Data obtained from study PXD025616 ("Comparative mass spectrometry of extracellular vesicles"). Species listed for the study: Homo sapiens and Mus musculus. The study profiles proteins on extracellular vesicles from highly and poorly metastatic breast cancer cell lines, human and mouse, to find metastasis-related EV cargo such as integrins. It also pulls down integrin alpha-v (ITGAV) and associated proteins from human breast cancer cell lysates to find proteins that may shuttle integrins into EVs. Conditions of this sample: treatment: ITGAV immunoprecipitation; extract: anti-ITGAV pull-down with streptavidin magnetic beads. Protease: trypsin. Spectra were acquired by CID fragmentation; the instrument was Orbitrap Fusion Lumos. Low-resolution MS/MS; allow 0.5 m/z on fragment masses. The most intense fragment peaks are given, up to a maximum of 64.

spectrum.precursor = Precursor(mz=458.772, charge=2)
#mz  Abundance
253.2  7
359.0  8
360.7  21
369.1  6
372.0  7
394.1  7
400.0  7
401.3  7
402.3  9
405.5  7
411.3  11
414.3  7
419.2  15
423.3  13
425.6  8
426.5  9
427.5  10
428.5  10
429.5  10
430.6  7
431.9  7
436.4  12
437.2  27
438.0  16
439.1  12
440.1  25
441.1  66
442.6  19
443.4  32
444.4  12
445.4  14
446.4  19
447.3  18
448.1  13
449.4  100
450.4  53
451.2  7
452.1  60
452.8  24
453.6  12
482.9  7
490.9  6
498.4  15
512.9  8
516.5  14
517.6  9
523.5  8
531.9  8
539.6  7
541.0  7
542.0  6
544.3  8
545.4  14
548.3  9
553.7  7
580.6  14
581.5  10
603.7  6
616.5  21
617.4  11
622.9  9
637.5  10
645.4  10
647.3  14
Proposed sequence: LRVEFPR
Confidence: strong
Modified residues: none
Elemental formula: C42H69N13O10
Monoisotopic mass: 915.5290 Da
Matched intensity: 17%
Backbone bonds with an ion: 4 of 6
Marked peaks: 253.2 b2-NH3, 419.2 y3, 449.4 p-H2O²⁺, 498.4 b4, 548.3 y4, 645.4 b5, 647.3 y5